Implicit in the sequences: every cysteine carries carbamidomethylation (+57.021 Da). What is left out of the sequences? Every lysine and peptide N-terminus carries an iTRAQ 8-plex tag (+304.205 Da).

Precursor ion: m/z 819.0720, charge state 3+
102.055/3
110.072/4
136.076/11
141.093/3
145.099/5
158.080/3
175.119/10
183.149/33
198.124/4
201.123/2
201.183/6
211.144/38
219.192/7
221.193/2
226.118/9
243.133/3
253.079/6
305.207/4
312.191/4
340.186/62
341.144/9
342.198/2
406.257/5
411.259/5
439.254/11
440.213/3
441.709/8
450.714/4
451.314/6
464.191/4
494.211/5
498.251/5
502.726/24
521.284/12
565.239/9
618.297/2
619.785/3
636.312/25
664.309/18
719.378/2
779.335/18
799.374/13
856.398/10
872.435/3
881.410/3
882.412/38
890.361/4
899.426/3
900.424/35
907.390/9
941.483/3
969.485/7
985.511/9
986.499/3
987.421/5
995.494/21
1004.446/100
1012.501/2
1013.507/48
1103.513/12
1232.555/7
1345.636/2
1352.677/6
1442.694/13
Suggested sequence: TDDYTIPLEVPQDVTCER (firm)
Modifications: only the fixed ones
Formula: C98[13C]7H167N26[15N]O38S
Calculated mass: 2454.1891 Da
Mass error: +2.1 ppm
Matched intensity: 86%
Cleavages seen: 16 of 17
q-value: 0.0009
Measured neutral mass: 2454.194 Da
Residues whose order the peaks leave open: C16-E17
Fragment ions:
* 175.119 = y1 +R
* 464.191 = y3 +CE
* 565.239 = y4 +T
* 664.309 = y5 +V
* 779.335 = y6 +D
* 907.390 = y7 +Q
* 1004.446 = y8 +P
* 502.726 = y8²⁺
* 1103.513 = y9 +V
* 1232.555 = y10 +E
* 1345.636 = y11 +L
* 1442.694 = y12 +P
* 406.257 = b1 +T
* 521.284 = b2 +D
* 636.312 = b3 +D
* 799.374 = b4 +Y
* 900.424 = b5 +T
* 1013.507 = b6 +I
* 1352.677 = b9 +PLE
* 890.361 = y7-NH3
* 987.421 = y8-NH3
* 494.211 = y8-NH3²⁺
* 618.297 = b3-H2O
* 882.412 = b5-H2O
* 995.494 = b6-H2O
* 985.511 = a6
* 183.149 = int. IP-CO
* 198.124 = int. PQ-CO
* 201.123 = int. VT
* 211.144 = int. IP
* 226.118 = int. PQ
* 243.133 = int. LE
* 312.191 = int. TIP
* 340.186 = int. PLE
* 341.144 = int. PQD
* 439.254 = int. PLEV
* 440.213 = int. VPQD
* 102.055 = E immonium
* 136.076 = Y immonium

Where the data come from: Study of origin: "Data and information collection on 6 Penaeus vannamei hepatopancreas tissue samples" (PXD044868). In terms of species, the sample is from Penaeus vannamei. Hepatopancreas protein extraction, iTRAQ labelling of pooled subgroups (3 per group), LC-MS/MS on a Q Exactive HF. The sample: material: hepatopancreas; treatment: white spot syndrome virus infection; time: 12 h post infection. Digestion of the proteins employed trypsin. MS/MS acquired on Q Exactive HF.